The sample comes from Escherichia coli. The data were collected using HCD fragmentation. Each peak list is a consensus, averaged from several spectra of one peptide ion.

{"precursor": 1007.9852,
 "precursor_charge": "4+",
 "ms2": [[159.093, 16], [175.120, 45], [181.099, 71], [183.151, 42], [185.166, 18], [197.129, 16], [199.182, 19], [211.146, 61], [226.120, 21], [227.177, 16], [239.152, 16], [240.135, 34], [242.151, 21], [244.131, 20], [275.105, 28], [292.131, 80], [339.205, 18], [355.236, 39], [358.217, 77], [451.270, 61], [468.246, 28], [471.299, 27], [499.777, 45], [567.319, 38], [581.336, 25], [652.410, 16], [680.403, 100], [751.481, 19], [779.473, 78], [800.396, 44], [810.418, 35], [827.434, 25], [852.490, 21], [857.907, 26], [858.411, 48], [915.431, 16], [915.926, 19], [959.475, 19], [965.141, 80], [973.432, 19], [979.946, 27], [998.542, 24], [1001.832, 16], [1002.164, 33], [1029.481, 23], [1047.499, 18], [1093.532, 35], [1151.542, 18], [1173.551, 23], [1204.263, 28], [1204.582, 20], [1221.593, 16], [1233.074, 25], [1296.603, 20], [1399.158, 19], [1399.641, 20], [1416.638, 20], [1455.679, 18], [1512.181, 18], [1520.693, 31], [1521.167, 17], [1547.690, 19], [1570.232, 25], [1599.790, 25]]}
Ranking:
#1 YQKPLFIVEN[+0.9840]GFGAYDKVEDDGSINDDYRIDYLR 90%
Modifications: deamidation on N10; Elemental formula: C182H266N44O60; Calculated mass: 4027.9116 Da; Backbone bonds with an ion: 13 of 33
Ions assigned:
y1+	175.120
b2-NH3+	275.105
b2+	292.131
internal-PLF	358.217
y3+	451.270
internal-PLFI	471.299
y7++	499.777
y13++	800.396
y14++	857.907
y14++ 13C	858.411
y15++	915.431
y15++ 13C	915.926
y16++	979.946
y7+	998.542
y17++	1029.481
y18++	1093.532
y22++	1296.603
y26-NH3++	1512.181
y26++	1520.693
y27++	1570.232
y13+	1599.790